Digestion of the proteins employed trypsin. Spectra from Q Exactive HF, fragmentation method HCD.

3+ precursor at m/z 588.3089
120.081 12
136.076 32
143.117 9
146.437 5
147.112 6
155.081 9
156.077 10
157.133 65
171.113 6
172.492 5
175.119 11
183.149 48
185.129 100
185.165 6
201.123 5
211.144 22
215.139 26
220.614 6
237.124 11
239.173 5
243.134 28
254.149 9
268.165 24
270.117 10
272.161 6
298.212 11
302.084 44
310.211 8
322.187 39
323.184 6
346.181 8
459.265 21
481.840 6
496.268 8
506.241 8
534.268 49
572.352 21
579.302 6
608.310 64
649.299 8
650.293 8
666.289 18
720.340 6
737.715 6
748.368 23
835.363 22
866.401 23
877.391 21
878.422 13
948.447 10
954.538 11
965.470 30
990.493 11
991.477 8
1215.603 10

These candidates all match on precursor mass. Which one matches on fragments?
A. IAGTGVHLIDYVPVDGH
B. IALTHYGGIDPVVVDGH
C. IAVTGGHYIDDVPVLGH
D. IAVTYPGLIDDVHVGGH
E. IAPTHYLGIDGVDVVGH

IAVTYPGLIDDVHVGGH (D).

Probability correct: 99%
Fragment matches: 156.08 y1 | 270.12 y3 | 506.24 y5 | 720.34 y7 | 835.36 y8 | 948.45 y9 | 1215.60 y12 | 608.31 y12++ | 185.13 b2 | 157.13 a2 | 254.15 AVT-H2O internal | 268.17 PGL internal | 272.16 AVT internal | 136.08 imm Y